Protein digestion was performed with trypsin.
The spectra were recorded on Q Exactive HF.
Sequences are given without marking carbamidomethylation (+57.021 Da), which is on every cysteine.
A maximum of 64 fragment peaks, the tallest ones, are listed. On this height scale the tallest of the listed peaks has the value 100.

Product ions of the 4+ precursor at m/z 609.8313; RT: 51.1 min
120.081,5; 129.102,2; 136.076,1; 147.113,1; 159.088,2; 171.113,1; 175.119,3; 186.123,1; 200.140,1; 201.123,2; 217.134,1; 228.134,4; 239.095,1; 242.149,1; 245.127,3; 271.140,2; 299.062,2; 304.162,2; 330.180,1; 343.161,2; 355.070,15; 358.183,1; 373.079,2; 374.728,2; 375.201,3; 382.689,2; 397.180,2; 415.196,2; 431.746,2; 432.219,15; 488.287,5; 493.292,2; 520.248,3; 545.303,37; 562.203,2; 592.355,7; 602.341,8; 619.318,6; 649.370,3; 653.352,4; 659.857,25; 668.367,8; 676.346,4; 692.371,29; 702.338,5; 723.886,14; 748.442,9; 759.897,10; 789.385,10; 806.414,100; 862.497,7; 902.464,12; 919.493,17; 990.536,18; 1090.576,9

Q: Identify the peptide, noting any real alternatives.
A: GKHGLVGVNLDLDQALNFIQER
Chance of being right: 99%

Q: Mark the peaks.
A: {"Imm-F": 120.081, "internal GL": 171.113, "y(1)": 175.119, "b(2)": 186.123, "internal NL-CO": 200.140, "b(7)(3+)": 217.134, "internal NL": 228.134, "internal IQ": 242.149, "internal GVN": 271.140, "y(2)": 304.162, "internal NLD": 343.161, "b(8)(2+)": 374.728, "internal LNF": 375.201, "y(3)-NH3": 415.196, "b(9)(2+)": 431.746, "y(3)": 432.219, "b(10)(2+)": 488.287, "b(5)": 493.292, "y(4)": 545.303, "b(6)": 592.355, "b(12)(2+)": 602.341, "b(7)": 649.370, "b(13)(2+)": 659.857, "y(5)": 692.371, "b(14)(2+)": 723.886, "b(8)": 748.442, "y(6)-NH3": 789.385, "y(6)": 806.414, "b(9)": 862.497, "y(7)-NH3": 902.464, "y(7)": 919.493, "y(8)": 990.536}

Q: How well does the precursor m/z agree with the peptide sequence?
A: The expected m/z is 609.8303, making the error +1.6 ppm.